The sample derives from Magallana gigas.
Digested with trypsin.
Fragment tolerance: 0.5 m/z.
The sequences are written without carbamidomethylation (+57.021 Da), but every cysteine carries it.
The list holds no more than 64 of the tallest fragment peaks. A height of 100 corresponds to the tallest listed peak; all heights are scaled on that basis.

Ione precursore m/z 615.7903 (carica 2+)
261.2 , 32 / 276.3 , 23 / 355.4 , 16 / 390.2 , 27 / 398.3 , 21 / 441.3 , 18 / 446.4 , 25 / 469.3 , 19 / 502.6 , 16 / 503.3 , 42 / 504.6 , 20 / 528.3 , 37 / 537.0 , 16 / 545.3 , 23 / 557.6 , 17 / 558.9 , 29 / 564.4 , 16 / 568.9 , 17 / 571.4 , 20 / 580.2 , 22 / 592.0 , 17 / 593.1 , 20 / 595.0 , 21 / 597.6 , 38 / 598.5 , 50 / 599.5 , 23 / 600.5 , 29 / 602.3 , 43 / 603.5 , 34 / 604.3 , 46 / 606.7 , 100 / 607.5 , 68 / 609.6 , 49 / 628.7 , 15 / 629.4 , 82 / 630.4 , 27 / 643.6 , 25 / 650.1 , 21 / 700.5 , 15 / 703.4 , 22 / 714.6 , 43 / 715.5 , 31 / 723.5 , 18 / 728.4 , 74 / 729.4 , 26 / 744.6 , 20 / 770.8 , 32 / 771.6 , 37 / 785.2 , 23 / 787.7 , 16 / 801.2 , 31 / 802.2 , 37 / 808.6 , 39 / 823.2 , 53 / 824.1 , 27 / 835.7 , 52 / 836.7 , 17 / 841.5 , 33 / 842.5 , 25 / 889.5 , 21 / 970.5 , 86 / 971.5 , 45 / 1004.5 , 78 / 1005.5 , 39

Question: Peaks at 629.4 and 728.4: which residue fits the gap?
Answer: With a residue mass of 99.1, valine (V) matches the gap of 99.0.

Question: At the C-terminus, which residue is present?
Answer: K, that is, lysine.

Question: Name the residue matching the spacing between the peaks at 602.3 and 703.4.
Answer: Difference 101.1, in line with threonine (T) (residue mass 101.0).

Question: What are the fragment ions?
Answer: 441.3 [y3] | 528.3 [y4] | 629.4 [y5] | 728.4 [y6] | 841.5 [y7] | 970.5 [y8] | 261.2 [b2] | 390.2 [b3] | 503.3 [b4] | 602.3 [b5] | 703.4 [b6] | 606.7 [prec-H2O²⁺] | 630.4 [y5 13C] | 729.4 [y6 13C] | 971.5 [y8 13C]

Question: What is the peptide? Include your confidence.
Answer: MEELVTSMYK
Certainty: 99%

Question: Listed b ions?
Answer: b2, b3, b4, b5 and b6.

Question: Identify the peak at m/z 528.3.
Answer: m/z 528.3 is due to y4, that is, the last 4 residues (SMYK), charge 1+.

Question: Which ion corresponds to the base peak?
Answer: The peak at m/z 606.7 belongs to prec-H2O²⁺, i.e. the whole peptide after loss of water.

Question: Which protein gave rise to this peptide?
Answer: NAD(P)H oxidase (H2O2-forming) (CGI_10025370, K1REJ8), residues 896 to 905; the same sequence is also encoded elsewhere (other genes: 3).